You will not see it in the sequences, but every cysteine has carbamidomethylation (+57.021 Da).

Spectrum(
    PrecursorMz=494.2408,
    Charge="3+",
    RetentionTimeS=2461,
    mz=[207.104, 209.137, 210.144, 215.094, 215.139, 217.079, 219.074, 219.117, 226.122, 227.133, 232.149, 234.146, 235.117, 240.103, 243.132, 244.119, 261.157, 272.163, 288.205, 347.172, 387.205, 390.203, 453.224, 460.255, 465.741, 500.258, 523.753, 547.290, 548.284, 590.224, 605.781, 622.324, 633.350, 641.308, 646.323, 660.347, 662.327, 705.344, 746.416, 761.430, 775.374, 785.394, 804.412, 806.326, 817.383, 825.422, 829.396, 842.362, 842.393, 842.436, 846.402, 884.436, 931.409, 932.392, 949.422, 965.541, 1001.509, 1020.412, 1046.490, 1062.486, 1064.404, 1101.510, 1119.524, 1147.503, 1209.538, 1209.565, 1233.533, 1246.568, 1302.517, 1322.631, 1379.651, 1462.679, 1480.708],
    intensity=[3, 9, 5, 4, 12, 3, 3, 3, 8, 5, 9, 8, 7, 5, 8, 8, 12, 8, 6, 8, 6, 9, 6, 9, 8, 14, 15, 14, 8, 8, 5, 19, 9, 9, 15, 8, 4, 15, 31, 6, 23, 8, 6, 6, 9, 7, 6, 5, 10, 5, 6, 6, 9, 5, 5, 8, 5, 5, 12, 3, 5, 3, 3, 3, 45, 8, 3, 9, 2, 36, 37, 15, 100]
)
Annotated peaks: 261.16 = y2 +NK; 705.34 = y6; 842.39 = y7 +H; 1046.49 = y9 +GF; 523.75 = y9(2+); 1209.57 = y10 +Y; 1322.63 = y11 +L; 1379.65 = y12 +G; 272.16 = b3 +TGL; 1480.71 = precursor
ID: TGLYGFHEDTVNK (confidence 65%); or TGIYGFHEDTVNK (confidence 35%)
Leucine and isoleucine cannot be told apart here.
Observed mass: 1479.701 Da

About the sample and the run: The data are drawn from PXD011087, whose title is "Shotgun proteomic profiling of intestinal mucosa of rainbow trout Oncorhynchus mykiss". The biological material was derived from Oncorhynchus mykiss. Experimental condition: material: posterior intestinal mucosa; treatment: mock exposure (sterile tryptic soya broth); time: 3 days post exposure; extract: FASP tryptic digest. The enzyme used for digestion was trypsin. Spectra were acquired on TripleTOF 5600.